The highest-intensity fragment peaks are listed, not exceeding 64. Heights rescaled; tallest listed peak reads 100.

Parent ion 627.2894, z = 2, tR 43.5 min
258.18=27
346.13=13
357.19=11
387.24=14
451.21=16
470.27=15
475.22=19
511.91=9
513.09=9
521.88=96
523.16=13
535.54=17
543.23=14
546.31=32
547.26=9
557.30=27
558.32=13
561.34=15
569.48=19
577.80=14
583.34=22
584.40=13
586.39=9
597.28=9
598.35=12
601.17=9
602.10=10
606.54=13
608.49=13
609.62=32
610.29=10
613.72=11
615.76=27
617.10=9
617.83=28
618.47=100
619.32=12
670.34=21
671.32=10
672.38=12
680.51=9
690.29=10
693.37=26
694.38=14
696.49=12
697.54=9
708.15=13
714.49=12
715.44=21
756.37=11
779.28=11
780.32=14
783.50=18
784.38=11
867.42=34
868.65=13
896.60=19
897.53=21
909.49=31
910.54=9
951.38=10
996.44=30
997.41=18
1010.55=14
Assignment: AWESSFAENGR (99%)
PTMs: none; Elemental formula: C54H76N16O19; Precursor mass error: +13.5 ppm; Explained intensity: 34%; Backbone bonds with an ion: 7 of 10; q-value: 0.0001
Fragment ions:
| m/z | ion |
|---|---|
| 258.18 | b(2) |
| 346.13 | y(3) |
| 387.24 | b(3) |
| 475.22 | y(4) |
| 543.23 | b(5)-18 |
| 546.31 | y(5) |
| 547.26 | y(5) 13C |
| 561.34 | b(5) |
| 618.47 | precursor-18^2 |
| 690.29 | b(6)-18 |
| 693.37 | y(6) |
| 694.38 | y(6) 13C |
| 779.28 | b(7) |
| 780.32 | y(7) |
| 867.42 | y(8) |
| 996.44 | y(9) |
| 997.41 | y(9) 13C |

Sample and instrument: Proteolysis: trypsin. Spectra were recorded on Orbitrap Fusion using CID fragmentation. MS2 resolution: low (0.5 m/z tolerance).